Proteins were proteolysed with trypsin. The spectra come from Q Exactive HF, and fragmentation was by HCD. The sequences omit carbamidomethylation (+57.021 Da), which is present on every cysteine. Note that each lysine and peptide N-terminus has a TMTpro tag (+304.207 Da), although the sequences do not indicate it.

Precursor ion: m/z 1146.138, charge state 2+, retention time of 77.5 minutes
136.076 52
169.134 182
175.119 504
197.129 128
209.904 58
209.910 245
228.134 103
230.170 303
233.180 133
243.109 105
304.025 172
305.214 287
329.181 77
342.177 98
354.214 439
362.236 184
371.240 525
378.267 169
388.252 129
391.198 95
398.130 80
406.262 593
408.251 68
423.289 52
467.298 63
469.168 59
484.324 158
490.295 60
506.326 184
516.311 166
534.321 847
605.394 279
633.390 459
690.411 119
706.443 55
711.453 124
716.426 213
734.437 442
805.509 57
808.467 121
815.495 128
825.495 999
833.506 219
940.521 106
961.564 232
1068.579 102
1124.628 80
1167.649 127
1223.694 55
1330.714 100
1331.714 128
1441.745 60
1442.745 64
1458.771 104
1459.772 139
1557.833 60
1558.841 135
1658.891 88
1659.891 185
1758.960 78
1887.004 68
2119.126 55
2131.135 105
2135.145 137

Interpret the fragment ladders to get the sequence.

From precursor m/z 1146.138 and charge 2+, the neutral mass comes to 2290.261 Da.

In the y series, reading runs from the C-terminus and begins at water plus a proton (19.018):
y1 175.119: +156.101 = R
y3 371.240: +196.121 = a gap consistent with P + V
y4 484.324: +113.084 = L/I
y 711.453: +227.129 = a gap consistent with A + R, or L/I + N, or Q + V
y 825.495: +114.042 = N
y 940.521: +115.026 = D
y 1068.579: +128.058 = Q
y 1167.649: +99.070 = V
y 1330.714: +163.065 = Y
y 1458.771: +128.057 = Q
y 1557.833: +99.062 = V
y 1658.891: +101.058 = T
MH+ - last y ion: 632.38 = residues left unassigned

b series from the N-terminal end, starting value H+ (1.007):
b1 406.262: +405.255 = T with the terminal +304.21
b2 534.321: +128.059 = Q
b3 633.390: +99.069 = V
b4 734.437: +101.047 = T
b5 833.506: +99.069 = V
b6 961.564: +128.058 = Q
b7 1124.628: +163.064 = Y
b8 1223.694: +99.066 = V

What the steps support is TQVTVQYVQDN<gap 227.129>L<gap 196.121>R; they leave the rest open. L = Leu or Ile.

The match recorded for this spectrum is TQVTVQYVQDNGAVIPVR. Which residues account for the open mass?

GAV accounts for the 227.129 gap (calc. 227.127).
PV accounts for the 196.121 gap (calc. 196.121).
Whole peptide: calculated 2290.261 Da, measured 2290.261.

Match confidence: 99%
Fragment annotation: 136.076: imm Y, 169.134: internal-PV-CO, 175.119: y1+, 197.129: internal-PV, 228.134: internal-QV, 243.109: internal-NGA, 305.214: whole tag, 329.181: internal-QVT, 342.177: internal-NGAV, 354.214: y3-NH3+, 371.240: y3+, 378.267: a1+, 391.198: internal-VQY, 406.262: b1+, 467.298: y4-NH3+, 484.324: y4+, 506.326: a2+, 516.311: b2-H2O+, 534.321: b2+, 605.394: a3+, 633.390: b3+, 706.443: a4+, 711.453: y7+, 716.426: b4-H2O+, 734.437: b4+, 805.509: a5+, 808.467: y8-NH3+, 815.495: b5-H2O+, 825.495: y8+, 833.506: b5+, 940.521: y9+, 961.564: b6+, 1068.579: y10+, 1124.628: b7+, 1167.649: y11+, 1223.694: b8+, 1330.714: y12+, 1331.714: y12+ isotope, 1441.745: y13-NH3+, 1442.745: y13-NH3+ isotope, 1458.771: y13+, 1459.772: y13+ isotope, 1557.833: y14+, 1658.891: y15+